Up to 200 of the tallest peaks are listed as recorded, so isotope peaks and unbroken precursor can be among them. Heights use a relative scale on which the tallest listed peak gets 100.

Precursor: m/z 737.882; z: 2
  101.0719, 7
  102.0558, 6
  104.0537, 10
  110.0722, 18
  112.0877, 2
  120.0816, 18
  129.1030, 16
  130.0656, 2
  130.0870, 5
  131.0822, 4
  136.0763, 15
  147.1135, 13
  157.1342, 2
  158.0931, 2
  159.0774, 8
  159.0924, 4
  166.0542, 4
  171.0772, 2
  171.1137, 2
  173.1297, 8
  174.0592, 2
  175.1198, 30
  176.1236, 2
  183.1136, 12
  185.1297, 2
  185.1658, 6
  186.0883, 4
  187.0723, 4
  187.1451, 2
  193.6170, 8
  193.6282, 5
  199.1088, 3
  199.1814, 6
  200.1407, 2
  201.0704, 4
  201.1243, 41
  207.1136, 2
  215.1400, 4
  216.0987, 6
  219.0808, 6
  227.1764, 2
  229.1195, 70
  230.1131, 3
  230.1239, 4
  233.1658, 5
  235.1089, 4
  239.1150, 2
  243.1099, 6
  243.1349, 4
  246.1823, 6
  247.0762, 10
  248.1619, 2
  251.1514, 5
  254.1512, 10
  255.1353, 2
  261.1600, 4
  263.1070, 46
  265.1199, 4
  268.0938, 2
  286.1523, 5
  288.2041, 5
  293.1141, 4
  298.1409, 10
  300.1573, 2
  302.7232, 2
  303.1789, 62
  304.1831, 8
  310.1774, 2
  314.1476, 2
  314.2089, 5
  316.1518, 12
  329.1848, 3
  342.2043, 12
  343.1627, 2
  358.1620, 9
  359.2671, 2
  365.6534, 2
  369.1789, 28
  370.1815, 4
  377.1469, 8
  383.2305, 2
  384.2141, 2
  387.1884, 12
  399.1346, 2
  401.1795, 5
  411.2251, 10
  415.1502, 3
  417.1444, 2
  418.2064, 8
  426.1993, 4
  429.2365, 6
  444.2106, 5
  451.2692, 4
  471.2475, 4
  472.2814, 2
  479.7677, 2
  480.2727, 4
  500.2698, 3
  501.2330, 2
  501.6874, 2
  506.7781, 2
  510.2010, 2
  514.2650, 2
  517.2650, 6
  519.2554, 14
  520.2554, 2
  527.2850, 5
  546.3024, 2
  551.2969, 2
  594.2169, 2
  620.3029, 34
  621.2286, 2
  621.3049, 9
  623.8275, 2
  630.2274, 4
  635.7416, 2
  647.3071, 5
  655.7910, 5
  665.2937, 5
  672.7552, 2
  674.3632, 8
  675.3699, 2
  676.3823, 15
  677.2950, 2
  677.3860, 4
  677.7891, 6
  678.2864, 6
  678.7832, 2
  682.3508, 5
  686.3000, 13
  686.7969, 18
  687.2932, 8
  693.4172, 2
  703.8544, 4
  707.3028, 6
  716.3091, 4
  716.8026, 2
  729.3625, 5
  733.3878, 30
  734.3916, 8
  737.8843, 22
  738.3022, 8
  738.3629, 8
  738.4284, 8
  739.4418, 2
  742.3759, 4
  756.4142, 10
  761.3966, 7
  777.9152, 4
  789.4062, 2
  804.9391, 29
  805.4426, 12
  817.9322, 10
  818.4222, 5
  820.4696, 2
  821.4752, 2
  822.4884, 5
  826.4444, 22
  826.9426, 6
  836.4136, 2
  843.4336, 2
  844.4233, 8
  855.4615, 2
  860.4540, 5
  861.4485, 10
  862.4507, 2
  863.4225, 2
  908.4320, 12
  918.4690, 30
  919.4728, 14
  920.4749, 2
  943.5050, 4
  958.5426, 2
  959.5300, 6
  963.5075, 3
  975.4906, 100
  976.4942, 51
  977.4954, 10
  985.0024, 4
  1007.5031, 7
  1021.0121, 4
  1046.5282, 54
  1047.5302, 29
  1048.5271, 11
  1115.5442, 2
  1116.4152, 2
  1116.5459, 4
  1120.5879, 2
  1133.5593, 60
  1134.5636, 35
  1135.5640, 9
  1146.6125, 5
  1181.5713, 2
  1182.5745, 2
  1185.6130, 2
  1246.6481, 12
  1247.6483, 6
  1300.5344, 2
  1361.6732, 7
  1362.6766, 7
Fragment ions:
m/z 175.1198: y1
m/z 303.1789: y2
m/z 418.2064: y3
m/z 519.2554: y4
m/z 620.3029: y5
m/z 733.3878: y6
m/z 861.4485: y7
m/z 918.4690: y8
m/z 975.4906: y9
m/z 1046.5282: y10
m/z 1133.5593: y11
m/z 1246.6481: y12
m/z 623.8275: y12++
m/z 1361.6732: y13
m/z 229.1195: b2
m/z 342.2043: b3
m/z 429.2365: b4
m/z 500.2698: b5
m/z 742.3759: b8
m/z 855.4615: b9
m/z 158.0931: y1-NH3
m/z 286.1523: y2-NH3
m/z 401.1795: y3-NH3
m/z 843.4336: y7-H2O
m/z 844.4233: y7-NH3
m/z 1115.5442: y11-H2O
m/z 411.2251: b4-H2O
m/z 201.1243: a2
m/z 314.2089: a3
m/z 472.2814: a5
m/z 729.3625: precursor-NH3++
m/z 737.8843: precursor++
m/z 131.0822: SA-CO internal
m/z 159.0774: SA internal
m/z 186.0883: GQ internal
m/z 187.1451: LT-CO internal
m/z 215.1400: LT internal
m/z 216.0987: SAG internal
m/z 243.1099: GGQ internal
m/z 298.1409: DLS-H2O internal
m/z 314.1476: AGGQ internal
m/z 316.1518: DLS internal
m/z 329.1848: LSAG internal
m/z 387.1884: DLSA internal
m/z 101.0719: imm. Q
m/z 112.0877: imm. R-NH3
m/z 176.1236: y1 isotope
m/z 230.1239: b2 isotope
m/z 304.1831: y2 isotope
m/z 520.2554: y4 isotope
m/z 621.3049: y5 isotope
m/z 734.3916: y6 isotope
m/z 862.4507: y7 isotope
m/z 919.4728: y8 isotope
m/z 920.4749: y8 2nd isotope
m/z 976.4942: y9 isotope
m/z 977.4954: y9 2nd isotope
m/z 1047.5302: y10 isotope
m/z 1048.5271: y10 2nd isotope
m/z 1134.5636: y11 isotope
m/z 1135.5640: y11 2nd isotope
m/z 1247.6483: y12 isotope
m/z 1362.6766: y13 isotope
Likeliest peptide: IDLSAGGQLTTDQR
Estimated confidence: 99%
Modified residues: none | Explained intensity: 55% | Species: Homo sapiens | Neutral mass: 1473.749 Da | Residues the ladder does not order: none

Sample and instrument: Species sampled: Homo sapiens. Fragmentation: HCD.